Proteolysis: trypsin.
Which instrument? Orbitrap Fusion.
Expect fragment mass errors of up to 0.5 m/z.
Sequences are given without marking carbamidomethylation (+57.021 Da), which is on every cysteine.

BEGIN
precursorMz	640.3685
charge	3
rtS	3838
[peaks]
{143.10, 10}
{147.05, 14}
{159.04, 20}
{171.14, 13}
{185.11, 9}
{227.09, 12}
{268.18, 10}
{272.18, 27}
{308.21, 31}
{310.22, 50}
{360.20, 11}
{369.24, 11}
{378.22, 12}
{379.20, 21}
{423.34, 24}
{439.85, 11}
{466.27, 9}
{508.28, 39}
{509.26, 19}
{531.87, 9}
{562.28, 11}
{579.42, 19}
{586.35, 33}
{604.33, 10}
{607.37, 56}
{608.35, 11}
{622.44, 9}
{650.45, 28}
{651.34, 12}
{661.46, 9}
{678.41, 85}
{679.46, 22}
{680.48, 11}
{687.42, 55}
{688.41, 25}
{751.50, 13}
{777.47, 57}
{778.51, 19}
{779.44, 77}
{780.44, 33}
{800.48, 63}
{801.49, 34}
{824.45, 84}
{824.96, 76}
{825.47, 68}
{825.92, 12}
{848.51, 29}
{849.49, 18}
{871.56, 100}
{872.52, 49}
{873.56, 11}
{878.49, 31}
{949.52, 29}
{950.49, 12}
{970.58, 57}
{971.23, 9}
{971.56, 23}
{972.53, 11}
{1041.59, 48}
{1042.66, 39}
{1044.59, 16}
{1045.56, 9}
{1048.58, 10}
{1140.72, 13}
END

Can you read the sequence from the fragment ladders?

A neutral mass of 1918.084 Da follows from the precursor at m/z 640.3685 with charge 3+.

y ions, from the C-terminus, starting at water plus a proton (19.018):
y1 147.05: +128.03 = K/Q
y2 310.22: +163.17 = Y
y3 423.34: +113.12 = L/I
y4 586.35: +163.01 = Y
y5 687.42: +101.07 = T
y6 800.48: +113.06 = L/I
y7 871.56: +71.08 = A
y8 970.58: +99.02 = V
y9 1041.59: +71.01 = A
y10 1140.72: +99.13 = V
The last y ion falls 778.37 short of MH+, which corresponds to a gap, not read here

b series from the N-terminal end, starting value H+ (1.007):
b2 159.04: +158.03 = maybe A + S, or G + T; order not shown
b3 272.18: +113.14 = L/I
b4 369.24: +97.06 = P
b5 466.27: +97.03 = P
b6 579.42: +113.15 = L/I
b7 650.45: +71.03 = A
b8 779.44: +128.99 = E
b9 878.49: +99.05 = V
b10 949.52: +71.03 = A
b11 1048.58: +99.06 = V

So far the sequence reads [158.03]LPPLAEVAVALTYLY(K/Q), with masses in place of the unread parts. Any L could be I.

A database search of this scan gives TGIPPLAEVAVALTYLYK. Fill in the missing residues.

158.03 = TG (calculated 158.069)
The whole peptide comes to 1918.082 Da, against 1918.084 measured.

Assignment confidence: secure, 99%
Annotation:
mz,ion
147.05,y1
159.04,b2
272.18,b3
310.22,y2
369.24,b4
423.34,y3
439.85,b9++
466.27,b5
579.42,b6
586.35,y4
622.44,a7
650.45,b7
651.34,b7 M+1
687.42,y5
688.41,y5 M+1
751.50,a8
779.44,b8
780.44,b8 M+1
800.48,y6
801.49,y6 M+1
824.45,y15++
871.56,y7
872.52,y7 M+1
878.49,b9
949.52,b10
950.49,b10 M+1
970.58,y8
1041.59,y9
1042.66,y9 M+1
1048.58,b11
1140.72,y10